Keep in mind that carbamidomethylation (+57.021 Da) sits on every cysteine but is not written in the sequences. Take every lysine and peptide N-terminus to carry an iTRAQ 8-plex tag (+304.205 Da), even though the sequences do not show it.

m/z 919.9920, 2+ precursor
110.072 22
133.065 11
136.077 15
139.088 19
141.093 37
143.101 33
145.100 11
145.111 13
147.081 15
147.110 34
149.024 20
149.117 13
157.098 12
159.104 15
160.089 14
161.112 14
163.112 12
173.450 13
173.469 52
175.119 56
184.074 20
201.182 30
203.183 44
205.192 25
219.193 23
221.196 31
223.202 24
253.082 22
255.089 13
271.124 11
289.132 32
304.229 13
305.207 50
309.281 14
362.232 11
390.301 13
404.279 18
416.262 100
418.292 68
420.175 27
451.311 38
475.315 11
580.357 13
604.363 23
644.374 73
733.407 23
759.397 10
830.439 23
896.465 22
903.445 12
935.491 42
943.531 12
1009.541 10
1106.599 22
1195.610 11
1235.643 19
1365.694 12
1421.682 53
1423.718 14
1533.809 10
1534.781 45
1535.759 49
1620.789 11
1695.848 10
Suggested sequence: IGEEYIADLDQLR
Posterior probability: 99%
Molecular formula: C74[13C]7H131N20[15N]O27; Monoisotopic mass: 1837.9728 Da; Mass error: -1.8 ppm; Bond coverage: 10 of 12; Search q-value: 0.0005; Precursor neutral mass: 1837.969 Da; Residues the ladder does not order: L9-D10, Q11-L12
Fragment matches:
- y1+, 175.12
- y3+, 416.26
- y5+, 644.37
- y6+, 759.40
- y7+, 830.44
- y8+, 943.53
- y9+, 1106.60
- y10+, 1235.64
- y12+, 1421.68
- b1+, 418.29
- b2+, 475.32
- b3+, 604.36
- b4+, 733.41
- b5+, 896.47
- b6+, 1009.54
- b8+, 1195.61
- b10+, 1423.72
- b11-NH3+, 1534.78
- a1+, 390.30
- imm(Y), 136.08

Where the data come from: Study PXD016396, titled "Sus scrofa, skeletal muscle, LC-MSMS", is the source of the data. Origin (species): Sus scrofa domesticus. Recorded for this sample: run type: fraction series; strain: Duroc x Landrace x Large White crossbred; material: longissimus dorsi skeletal muscle; multiplexed diets: control (1.31% lysine), lysine deficiency (0.83% lysine), lysine rescue, pooled reference; fraction: 10. The proteins had been digested by trypsin. Instrument: Orbitrap Fusion (fragmentation by HCD).